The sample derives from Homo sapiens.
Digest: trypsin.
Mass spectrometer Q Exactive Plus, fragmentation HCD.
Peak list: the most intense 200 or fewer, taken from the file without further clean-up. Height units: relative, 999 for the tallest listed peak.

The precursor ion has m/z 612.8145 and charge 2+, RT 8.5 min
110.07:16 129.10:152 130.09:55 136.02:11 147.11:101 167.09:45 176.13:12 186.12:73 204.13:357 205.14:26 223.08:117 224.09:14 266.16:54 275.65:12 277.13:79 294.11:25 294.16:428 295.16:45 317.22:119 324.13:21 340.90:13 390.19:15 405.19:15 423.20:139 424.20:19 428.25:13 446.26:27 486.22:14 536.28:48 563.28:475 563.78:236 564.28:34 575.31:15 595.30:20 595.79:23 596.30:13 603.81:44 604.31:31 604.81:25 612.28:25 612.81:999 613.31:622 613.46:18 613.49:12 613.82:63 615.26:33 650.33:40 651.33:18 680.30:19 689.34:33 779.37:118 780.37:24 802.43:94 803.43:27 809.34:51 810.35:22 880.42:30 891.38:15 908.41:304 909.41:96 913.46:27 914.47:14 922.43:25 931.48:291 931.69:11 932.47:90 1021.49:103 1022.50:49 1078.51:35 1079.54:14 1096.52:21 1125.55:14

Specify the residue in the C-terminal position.
K, lysine.

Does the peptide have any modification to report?
Reportable modification: yes; carbamidomethylation on H2.

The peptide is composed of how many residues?
It has 10 residues.

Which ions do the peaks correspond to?
147.11: y1 +K
204.13: y2 +G
317.22: y3 +I
446.26: y4 +E
575.31: y5 +E
689.34: y6 +N
802.43: y7 +L
931.48: y8 +E
1125.55: y9 +H[Carbamidomethyl]
563.28: y9 2+
294.16: b2 +VH[Carbamidomethyl]
423.20: b3 +E
536.28: b4 +L
650.33: b5 +N
779.37: b6 +E
390.19: b6 2+
908.41: b7 +E
1021.49: b8 +I
1078.51: b9 +G
129.10: y1-H2O
130.09: y1-NH3
186.12: y2-H2O
428.25: y4-H2O
913.46: y8-H2O
405.19: b3-H2O
891.38: b7-NH3
266.16: a2
603.81: precursor-H2O 2+
612.81: precursor 2+
324.13: internal H[Carbamidomethyl]E
486.22: internal ELNE
110.07: immonium H
205.14: y2 iso1
295.16: b2 iso1
424.20: b3 iso1
563.78: y9 2+ iso1
564.28: y9 2+ iso2
604.31: precursor-H2O 2+ iso1
604.81: precursor-H2O 2+ iso2
613.31: precursor 2+ iso1
613.82: precursor 2+ iso2
651.33: b5 iso1
780.37: b6 iso1
803.43: y7 iso1
909.41: b7 iso1
914.47: y8-H2O iso1

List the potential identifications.
VH[Carbamidomethyl]ELNEEIGK
Confidence: 90%